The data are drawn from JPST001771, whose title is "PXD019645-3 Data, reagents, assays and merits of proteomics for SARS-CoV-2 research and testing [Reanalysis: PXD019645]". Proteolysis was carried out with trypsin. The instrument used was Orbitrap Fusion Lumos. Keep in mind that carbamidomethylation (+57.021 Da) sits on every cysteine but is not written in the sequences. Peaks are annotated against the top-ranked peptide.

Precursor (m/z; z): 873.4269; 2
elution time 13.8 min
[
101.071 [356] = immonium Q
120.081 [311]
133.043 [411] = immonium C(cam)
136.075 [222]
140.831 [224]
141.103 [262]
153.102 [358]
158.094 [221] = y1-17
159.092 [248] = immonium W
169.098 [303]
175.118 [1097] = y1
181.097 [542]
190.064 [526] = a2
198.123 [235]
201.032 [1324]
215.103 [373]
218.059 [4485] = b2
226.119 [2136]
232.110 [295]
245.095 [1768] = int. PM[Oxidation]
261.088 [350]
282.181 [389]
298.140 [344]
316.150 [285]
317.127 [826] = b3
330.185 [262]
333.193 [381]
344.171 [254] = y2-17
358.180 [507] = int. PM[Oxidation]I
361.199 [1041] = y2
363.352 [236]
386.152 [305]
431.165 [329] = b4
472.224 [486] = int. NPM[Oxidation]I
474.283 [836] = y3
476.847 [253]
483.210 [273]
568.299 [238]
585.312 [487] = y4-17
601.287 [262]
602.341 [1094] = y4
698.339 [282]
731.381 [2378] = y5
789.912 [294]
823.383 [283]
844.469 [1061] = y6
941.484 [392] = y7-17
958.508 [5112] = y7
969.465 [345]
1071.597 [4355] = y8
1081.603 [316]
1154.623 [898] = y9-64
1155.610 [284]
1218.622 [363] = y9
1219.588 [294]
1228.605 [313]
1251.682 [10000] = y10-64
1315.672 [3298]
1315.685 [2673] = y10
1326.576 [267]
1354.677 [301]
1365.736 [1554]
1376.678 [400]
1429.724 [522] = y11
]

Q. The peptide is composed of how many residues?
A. Residues: 14.

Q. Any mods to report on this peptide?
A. Affirmative: oxidation on M6.

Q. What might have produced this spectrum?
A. GCVNPM[Oxidation]INIEQLWR
Assignment confidence: 0.99
Alternatives: none found

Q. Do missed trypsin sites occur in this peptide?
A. It has none.

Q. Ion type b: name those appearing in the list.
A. b2, b3 and b4.